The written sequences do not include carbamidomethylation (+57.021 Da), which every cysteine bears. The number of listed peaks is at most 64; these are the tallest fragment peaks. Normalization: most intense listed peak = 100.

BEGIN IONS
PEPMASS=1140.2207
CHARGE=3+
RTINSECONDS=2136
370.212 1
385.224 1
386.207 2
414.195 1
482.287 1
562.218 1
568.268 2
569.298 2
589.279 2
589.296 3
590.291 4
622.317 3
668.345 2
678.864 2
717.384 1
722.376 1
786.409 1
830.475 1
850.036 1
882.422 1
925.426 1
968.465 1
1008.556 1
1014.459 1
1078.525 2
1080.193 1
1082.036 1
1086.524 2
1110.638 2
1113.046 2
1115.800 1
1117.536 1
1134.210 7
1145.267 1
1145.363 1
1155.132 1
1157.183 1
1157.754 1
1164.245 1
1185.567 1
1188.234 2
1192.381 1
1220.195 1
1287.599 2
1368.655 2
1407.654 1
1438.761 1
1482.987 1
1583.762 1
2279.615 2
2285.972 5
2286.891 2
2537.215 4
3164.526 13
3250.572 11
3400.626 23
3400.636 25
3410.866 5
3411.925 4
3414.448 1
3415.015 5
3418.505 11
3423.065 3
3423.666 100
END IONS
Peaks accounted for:
y5 589.296
y6 717.384
y7 830.475
y11++ 622.317
y12++ 678.864
y13++ 722.376
y14++ 786.409
y17++ 968.465
y23 2537.215
y30 3250.572
b6 568.268
b9 882.422
b11 1086.524
b13 1287.599
prec-H2O+++ 1134.210
Candidate: APSPSQVNTGFSNPVSNYQSISNPDLKPETSR (0.90)
Modified residues: none; Calculated monoisotopic mass: 3417.6437 Da; Bonds covered: 13 of 31; Protein: TonB-dependent outer membrane channel HutA (hutA, A0A0H3CA06); Residues: 495-526; Observed mass: 3417.640 Da; Residues whose order the peaks leave open: A1-P2, S3-Q6, V7-T9, G10-F11, S12-N13, P14-V15, S16-Y18, S22-D25, P28-R32

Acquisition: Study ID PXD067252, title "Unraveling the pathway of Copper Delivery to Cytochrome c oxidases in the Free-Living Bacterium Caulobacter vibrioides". The sample material stems from Caulobacter vibrioides NA1000. Experimental condition: strain: NA1000; material: whole cells. Enzymatic digestion was performed using trypsin. The instrument was timsTOF Pro.